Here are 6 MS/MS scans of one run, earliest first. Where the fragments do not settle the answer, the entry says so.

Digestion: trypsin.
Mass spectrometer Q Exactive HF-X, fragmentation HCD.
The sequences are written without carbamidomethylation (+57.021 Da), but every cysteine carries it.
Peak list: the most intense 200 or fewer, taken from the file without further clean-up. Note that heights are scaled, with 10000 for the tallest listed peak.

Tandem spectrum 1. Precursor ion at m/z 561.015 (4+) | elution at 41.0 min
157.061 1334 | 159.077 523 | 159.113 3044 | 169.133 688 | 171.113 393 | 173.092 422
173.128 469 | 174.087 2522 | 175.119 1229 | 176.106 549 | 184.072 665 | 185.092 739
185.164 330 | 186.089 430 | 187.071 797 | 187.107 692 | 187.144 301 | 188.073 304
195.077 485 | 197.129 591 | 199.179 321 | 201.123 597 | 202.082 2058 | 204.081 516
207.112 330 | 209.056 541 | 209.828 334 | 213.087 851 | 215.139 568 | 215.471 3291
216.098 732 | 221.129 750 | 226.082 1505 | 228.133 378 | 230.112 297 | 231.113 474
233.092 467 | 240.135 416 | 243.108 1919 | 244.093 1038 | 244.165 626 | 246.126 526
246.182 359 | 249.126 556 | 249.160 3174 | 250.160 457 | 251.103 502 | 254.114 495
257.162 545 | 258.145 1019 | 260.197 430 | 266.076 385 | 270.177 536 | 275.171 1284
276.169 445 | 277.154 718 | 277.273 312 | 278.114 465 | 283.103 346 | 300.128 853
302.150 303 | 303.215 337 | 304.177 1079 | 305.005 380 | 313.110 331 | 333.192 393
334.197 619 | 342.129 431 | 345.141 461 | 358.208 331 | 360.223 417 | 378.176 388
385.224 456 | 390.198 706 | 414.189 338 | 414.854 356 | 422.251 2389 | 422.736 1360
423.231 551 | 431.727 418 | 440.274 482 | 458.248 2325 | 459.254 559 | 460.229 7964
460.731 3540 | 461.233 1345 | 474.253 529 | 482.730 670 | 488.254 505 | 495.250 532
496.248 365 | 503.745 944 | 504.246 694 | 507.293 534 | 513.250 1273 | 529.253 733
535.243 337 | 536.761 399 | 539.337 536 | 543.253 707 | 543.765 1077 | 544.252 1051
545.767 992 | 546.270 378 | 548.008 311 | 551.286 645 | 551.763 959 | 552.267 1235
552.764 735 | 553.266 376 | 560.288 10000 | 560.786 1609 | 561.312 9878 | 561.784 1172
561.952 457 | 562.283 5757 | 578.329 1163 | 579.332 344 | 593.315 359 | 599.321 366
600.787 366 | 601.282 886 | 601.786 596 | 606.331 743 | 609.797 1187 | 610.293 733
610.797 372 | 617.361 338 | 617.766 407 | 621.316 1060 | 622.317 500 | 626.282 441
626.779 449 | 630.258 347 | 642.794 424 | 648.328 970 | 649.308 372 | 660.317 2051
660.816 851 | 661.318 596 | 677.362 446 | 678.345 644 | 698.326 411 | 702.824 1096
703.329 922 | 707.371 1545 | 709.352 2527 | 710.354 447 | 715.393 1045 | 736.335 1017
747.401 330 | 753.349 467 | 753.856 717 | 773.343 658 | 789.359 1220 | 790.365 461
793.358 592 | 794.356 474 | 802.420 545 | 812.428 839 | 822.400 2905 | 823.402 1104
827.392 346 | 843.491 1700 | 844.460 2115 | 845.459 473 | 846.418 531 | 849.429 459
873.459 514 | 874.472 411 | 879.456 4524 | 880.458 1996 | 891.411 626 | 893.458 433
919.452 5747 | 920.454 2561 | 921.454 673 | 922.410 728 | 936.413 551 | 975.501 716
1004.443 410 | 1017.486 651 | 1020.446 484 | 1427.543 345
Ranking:
1) RFPGYDGETQDYSADVHRK (strong, 90%)
Chemical formula: C97H141N29O33
Observed mass: 2240.031 Da
Order taken from the database: R1-F2, P3-G4, S13-D15, R18-K19
Labelled peaks:
b4 458.25
y11^2+ 660.32
y10^2+ 609.80
b2 304.18
b5 621.32
b6 736.34
y9^2+ 545.77
y10-NH3^2+ 601.28
y11^2+ M+1 660.82
y7 812.43
y10^2+ M+1 610.29
b8 922.41
y13^2+ M+1 753.86
y8 975.50
y11^2+ M+2 661.32
y10-NH3^2+ M+1 601.79
b7 793.36
b4 M+1 459.25
y4^2+ 270.18
y4 539.34
y8^2+ 488.25
b5 M+1 622.32
y3 440.27
b7 M+1 794.36
y13^2+ 753.35
y9-H2O^2+ 536.76
y9^2+ M+1 546.27
y10^2+ M+2 610.80
y10-H2O^2+ 600.79
a5 593.32
y2 303.22
b5-H2O^2+ 302.15

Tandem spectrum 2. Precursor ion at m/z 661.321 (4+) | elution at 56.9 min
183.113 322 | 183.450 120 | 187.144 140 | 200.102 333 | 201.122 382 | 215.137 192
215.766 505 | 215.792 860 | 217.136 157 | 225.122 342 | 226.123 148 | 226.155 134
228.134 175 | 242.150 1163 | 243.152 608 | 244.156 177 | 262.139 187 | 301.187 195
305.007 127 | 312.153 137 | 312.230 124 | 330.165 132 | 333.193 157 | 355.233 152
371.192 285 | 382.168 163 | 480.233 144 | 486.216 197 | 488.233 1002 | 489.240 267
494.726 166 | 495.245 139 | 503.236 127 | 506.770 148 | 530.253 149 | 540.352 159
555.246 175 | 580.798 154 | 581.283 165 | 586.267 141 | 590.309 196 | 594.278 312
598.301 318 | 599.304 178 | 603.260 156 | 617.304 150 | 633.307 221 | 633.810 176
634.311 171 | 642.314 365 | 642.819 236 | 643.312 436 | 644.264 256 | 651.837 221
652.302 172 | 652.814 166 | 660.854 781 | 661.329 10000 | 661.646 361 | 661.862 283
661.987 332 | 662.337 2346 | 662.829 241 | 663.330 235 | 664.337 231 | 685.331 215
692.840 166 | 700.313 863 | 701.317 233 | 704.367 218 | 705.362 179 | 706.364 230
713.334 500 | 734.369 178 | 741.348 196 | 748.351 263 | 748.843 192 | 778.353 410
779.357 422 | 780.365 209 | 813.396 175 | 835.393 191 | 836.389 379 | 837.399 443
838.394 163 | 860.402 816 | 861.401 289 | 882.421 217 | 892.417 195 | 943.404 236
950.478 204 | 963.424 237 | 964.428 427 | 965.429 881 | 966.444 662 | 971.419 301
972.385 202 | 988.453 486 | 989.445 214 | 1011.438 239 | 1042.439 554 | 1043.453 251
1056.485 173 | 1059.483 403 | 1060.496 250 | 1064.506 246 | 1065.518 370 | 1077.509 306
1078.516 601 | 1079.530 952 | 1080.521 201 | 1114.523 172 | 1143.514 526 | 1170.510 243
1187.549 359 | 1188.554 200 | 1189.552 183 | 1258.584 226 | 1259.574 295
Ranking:
1) LSELDDRADQLQAGAAQFDTNAHR (strong, 90%)
Chemical formula: C109H172N36O41
Observed mass: 2641.255 Da
Order taken from the database: L1-S2, L4-Q10, L11-Q12, G14-A15, T20-R24
Labelled peaks:
y7 860.40
b10 1143.51
y6 713.33
y8 988.45
y9 1059.48
b2 201.12
y11 1187.55
y5^3+ 200.10
b2-H2O 183.11
y5 598.30
y11^2+ 594.28
y8-NH3 971.42
y7 M+1 861.40
b14-NH3^2+ 748.35
b20-H2O^2+ 1064.51
y11-NH3 1170.51
y12 1258.58
b8-H2O 882.42
y11 M+1 1188.55
y8-NH3^2+ 486.22
y14-H2O^2+ 741.35
y11 M+2 1189.55
y5 M+1 599.30
y8^2+ 494.73
b12^2+ 692.84
y5-NH3 581.28
y9^2+ 530.25
y4-NH3 480.23
b3-H2O 312.15
b3 330.17

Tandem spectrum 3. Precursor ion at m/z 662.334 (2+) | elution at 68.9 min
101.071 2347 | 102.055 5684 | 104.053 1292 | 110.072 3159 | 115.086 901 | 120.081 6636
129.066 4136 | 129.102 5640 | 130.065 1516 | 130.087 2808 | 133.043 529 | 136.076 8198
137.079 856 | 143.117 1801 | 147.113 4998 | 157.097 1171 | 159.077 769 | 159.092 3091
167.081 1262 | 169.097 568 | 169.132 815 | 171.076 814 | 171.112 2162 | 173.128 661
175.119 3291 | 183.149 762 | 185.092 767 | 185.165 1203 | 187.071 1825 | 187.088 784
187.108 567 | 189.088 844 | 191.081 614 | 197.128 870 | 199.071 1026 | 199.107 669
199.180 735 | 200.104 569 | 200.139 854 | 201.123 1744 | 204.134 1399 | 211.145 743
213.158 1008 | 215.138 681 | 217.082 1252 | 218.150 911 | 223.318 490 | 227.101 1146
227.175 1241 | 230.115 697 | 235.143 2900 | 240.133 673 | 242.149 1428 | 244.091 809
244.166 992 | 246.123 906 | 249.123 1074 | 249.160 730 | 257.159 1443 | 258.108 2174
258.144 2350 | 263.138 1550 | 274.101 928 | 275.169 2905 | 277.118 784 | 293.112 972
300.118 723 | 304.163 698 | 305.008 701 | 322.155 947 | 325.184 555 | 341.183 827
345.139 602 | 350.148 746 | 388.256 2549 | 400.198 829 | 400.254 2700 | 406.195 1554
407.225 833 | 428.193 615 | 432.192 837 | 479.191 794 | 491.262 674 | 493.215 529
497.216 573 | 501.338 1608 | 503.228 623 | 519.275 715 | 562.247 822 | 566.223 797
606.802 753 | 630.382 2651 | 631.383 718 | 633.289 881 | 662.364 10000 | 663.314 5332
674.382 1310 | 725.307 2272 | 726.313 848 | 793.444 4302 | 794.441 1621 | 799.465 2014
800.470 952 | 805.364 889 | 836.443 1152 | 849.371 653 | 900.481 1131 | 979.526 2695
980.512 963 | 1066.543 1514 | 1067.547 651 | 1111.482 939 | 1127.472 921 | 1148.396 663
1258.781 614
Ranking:
1) AGESWYEIIQK (very strong, 99%)
Chemical formula: C61H90N14O19
Observed mass: 1322.653 Da
Order taken from the database: A1-G2
Labelled peaks:
imm. Y 136.08
imm. E 102.06
y1-H2O 129.10
y1 147.11
y6 793.44
b2 129.07
imm. W 159.09
y2 275.17
y1-NH3 130.09
y7 979.53
y5 630.38
y3 388.26
y2-NH3 258.14
a2 101.07
b3 258.11
y6 M+1 794.44
y4 501.34
internal YEI 406.20
y8 1066.54
y2-H2O 257.16
internal GES 274.10
imm. Y M+1 137.08
internal ESWY 566.22
internal WYE 479.19
y5 M+1 631.38
a3 230.12
y8 M+1 1067.55
b4 345.14

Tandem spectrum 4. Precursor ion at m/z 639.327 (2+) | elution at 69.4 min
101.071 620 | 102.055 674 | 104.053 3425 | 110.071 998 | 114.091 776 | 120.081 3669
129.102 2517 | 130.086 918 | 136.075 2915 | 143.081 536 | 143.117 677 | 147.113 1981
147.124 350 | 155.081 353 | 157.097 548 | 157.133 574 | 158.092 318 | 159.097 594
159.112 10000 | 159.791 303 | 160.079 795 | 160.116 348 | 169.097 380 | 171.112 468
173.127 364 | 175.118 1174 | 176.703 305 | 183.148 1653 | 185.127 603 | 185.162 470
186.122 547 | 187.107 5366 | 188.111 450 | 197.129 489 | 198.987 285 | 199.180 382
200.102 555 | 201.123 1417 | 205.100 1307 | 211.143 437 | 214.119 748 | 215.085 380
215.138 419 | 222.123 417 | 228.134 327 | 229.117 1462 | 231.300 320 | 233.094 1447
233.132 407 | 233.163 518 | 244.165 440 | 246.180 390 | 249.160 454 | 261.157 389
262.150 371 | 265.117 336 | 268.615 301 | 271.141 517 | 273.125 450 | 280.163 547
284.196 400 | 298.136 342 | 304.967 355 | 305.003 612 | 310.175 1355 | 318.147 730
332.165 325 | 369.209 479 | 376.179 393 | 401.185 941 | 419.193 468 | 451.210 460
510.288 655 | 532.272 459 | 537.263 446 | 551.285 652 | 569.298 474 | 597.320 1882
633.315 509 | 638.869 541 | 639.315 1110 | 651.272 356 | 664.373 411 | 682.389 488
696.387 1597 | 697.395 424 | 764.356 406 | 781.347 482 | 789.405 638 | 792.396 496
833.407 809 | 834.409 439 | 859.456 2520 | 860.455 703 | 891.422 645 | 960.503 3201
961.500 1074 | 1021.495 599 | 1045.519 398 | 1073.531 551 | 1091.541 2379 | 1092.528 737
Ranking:
1) SVMTYVSSIYK (very strong, 99%)
Chemical formula: C58H92N12O18S
Observed mass: 1276.639 Da
Order taken from the database: S1-V2, S8-I9
Labelled peaks:
a2 159.11
b2 187.11
imm. M 104.05
y8 960.50
imm. Y 136.08
y7 859.46
y1-H2O 129.10
y9 1091.54
y1 147.11
y5 597.32
y6 696.39
internal MT 233.09
internal SI 201.12
y2 310.18
internal MT-CO 205.10
y8 M+1 961.50
b4-H2O 401.19
y1-NH3 130.09
b3 318.15
y7 M+1 860.46
y4 510.29
y9-H2O 1073.53
b4 419.19
b2 M+1 188.11
y9-H2O^2+ 537.26
y6 M+1 697.40
b2-H2O 169.10
internal MT-H2O 215.09
internal SI-CO 173.13
a2 M+1 160.12
internal TY 265.12
internal VMT 332.17

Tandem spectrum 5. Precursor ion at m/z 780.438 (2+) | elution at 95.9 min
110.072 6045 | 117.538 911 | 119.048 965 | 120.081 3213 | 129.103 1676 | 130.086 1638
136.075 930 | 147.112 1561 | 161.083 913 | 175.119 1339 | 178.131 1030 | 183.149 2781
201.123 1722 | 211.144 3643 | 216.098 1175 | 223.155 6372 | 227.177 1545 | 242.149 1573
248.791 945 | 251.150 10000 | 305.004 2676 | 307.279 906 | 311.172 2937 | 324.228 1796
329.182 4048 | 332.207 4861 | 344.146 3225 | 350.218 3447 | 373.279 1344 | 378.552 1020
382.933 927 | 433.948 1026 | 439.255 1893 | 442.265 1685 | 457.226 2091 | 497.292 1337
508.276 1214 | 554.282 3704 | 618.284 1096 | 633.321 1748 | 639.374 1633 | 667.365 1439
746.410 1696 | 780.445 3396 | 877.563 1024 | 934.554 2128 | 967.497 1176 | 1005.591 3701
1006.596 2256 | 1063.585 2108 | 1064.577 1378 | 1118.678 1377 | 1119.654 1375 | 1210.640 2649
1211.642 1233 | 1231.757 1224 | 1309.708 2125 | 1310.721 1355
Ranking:
1) HLVFPLMEFLSVK (strong, 90%)
Chemical formula: C76H118N16O17S
Observed mass: 1558.861 Da
Order taken from the database: H1-L2, P5-E8, F9-V12
Labelled peaks:
b2 251.15
a2 223.16
imm. H 110.07
b3-H2O 332.21
b3 350.22
imm. F 120.08
y10 1210.64
y11 1309.71
y9 1063.59
y1-H2O 129.10
y1-NH3 130.09
y1 147.11
y11 M+1 1310.72
b4 497.29
y10 M+1 1211.64
b8 967.50

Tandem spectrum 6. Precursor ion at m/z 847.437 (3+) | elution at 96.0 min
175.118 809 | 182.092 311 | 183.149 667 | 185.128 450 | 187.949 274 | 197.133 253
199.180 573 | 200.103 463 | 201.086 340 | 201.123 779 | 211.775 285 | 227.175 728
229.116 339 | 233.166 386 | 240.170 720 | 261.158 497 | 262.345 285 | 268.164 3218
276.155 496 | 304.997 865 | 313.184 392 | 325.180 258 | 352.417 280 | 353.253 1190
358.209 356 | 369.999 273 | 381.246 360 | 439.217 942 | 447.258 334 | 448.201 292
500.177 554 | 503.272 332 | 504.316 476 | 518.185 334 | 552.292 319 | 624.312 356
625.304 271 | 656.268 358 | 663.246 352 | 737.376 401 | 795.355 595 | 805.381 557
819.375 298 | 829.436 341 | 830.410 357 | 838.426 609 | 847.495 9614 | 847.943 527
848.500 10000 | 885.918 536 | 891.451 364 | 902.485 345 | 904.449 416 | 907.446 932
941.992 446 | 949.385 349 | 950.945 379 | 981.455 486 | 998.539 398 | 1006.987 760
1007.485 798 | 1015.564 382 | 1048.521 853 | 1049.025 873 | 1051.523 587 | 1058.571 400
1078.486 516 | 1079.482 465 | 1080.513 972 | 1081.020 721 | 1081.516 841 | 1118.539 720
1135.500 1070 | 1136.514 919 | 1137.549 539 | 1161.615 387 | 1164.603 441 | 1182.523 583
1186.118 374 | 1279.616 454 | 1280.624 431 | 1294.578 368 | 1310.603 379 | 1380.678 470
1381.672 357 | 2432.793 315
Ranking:
1) GPLIFLEYALLQHSM[+15.9949]QMLYEK (weak, 55%)
2) GPLIFLEYALLQHSMQM[+15.9949]LYEK (very weak, 35%)
The peaks do not settle the modification site.
Observed mass: 2539.289 Da
Labelled peaks for the leading candidate:
b3 268.16
a4 353.25
y17^2+ 1080.51
y3 439.22
y17-CH4SO^2+ M+1 1049.03
y17-CH4SO^2+ 1048.52
y17^2+ M+2 1081.52
y16^2+ M+1 1007.49
y16^2+ 1006.99
y17^2+ M+1 1081.02
a3 240.17
b18^2+ 1051.52
y9 1182.52
y14^2+ 885.92
y2 276.16
y10 1310.60
b4 381.25
y4 552.29